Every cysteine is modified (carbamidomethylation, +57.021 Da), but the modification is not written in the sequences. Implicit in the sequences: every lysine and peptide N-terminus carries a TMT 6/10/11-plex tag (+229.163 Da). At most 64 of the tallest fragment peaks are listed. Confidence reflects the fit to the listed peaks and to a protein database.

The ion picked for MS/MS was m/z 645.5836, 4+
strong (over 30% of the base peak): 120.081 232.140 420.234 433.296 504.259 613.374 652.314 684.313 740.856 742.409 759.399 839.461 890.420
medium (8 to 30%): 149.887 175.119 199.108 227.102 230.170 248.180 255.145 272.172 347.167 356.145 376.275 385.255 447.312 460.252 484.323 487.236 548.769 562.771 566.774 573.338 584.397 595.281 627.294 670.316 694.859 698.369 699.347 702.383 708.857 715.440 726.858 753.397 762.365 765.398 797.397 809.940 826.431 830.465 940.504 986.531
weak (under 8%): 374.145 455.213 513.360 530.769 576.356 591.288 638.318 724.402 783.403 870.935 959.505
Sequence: M[Oxidation]AAQDQPHENLIFPEEVLPR, secure, 99%
Precursor mass error: +0.0 ppm; Cleavages seen: 13 of 19; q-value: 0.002; Neutral mass: 2578.305 Da; Cleavage: one end was not made by the enzyme
Peak labels:
m/z 175.119: y1
m/z 272.172: y2
m/z 385.255: y3
m/z 484.323: y4
m/z 742.409: y6
m/z 839.461: y7
m/z 420.234: y7^2+
m/z 986.531: y8
m/z 762.365: b5
m/z 890.420: b6
m/z 562.771: b8^2+
m/z 627.294: b9^2+
m/z 684.313: b10^2+
m/z 740.856: b11^2+
m/z 797.397: b12^2+
m/z 870.935: b13^2+
m/z 255.145: y2-NH3
m/z 724.402: y6-H2O
m/z 698.369: b5-CH4SO
m/z 199.108: int(PE-CO)
m/z 227.102: int(PE)
m/z 356.145: int(PEE)
m/z 455.213: int(PEEV)
m/z 591.288: int(PHENL)
m/z 120.081: imm(F)
m/z 230.170: cleaved tag

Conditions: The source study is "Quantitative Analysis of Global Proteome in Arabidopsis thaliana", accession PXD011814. The sample was sourced from Arabidopsis thaliana. The enzyme used for digestion was trypsin. Measured on Q Exactive (HCD).